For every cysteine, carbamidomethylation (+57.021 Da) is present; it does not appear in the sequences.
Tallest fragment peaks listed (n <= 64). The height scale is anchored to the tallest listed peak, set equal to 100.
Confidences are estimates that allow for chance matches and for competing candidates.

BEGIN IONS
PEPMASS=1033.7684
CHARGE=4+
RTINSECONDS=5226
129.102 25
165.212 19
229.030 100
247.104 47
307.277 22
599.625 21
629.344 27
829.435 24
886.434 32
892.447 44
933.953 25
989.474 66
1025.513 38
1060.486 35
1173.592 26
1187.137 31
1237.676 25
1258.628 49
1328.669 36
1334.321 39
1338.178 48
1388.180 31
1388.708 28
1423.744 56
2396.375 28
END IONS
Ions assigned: y2 +NN 247.104, y9 1060.486, y10 +L 1173.592, b11++ 629.344, b15++ 829.435, b24++ 1338.178, b24+++ 892.447, b9-H2O 1025.513
Plausible peptides: {"KQELTEKDATIASLEETNRTLTSDVANLANEKEELNN": 0.60}
Measured neutral mass: 4131.044 Da

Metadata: Species: Homo sapiens. Sample details: material: frontal cortex; clinical group: Alzheimer's disease. Digestion: Lys-N. The measurements used Orbitrap Eclipse as the mass spectrometer and HCD for fragmentation.